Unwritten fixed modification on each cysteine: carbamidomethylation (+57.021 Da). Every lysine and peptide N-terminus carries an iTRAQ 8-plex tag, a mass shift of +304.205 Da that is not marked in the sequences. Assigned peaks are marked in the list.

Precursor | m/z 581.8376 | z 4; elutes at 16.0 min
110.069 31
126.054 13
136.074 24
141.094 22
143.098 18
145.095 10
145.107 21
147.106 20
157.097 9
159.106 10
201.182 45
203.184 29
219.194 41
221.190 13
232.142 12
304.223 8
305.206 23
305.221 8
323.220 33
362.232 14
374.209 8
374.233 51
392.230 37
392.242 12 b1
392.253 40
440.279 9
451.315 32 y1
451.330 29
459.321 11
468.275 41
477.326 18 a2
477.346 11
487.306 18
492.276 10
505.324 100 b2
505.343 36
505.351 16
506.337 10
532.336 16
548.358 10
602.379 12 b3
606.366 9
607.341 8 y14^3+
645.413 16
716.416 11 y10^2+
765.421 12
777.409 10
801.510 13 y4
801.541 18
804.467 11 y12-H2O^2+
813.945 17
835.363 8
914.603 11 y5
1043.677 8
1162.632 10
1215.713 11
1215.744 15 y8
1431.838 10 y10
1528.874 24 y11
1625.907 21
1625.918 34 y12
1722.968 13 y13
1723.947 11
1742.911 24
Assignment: SIPPPPTDTAEIPRPK
Posterior probability: 0.99
Could also be: none in contention
Modified residues: only the fixed ones
Molecular formula: C91[13C]14H174N26[15N]2O30
Theoretical neutral mass: 2323.3361 Da
Matched intensity: 26%
Bonds covered: 10 of 15
Protein match: Protein OSB2 (Ahy_A05g023370, A0A445D373)
Residues: 37-52
Protein's organism: Arachis hypogaea
Observed mass: 2323.321 Da
Residues whose order the peaks leave open: T7-D8, T9-E11, P13-P15

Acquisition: The sample comes from Arachis hypogaea. Conditions of this sample: run type: fraction series; material: shell; extract: high-pH reversed-phase peptide fraction; itraq channels: mixed treatment conditions. enzyme=trypsin. The data come from TripleTOF 5600.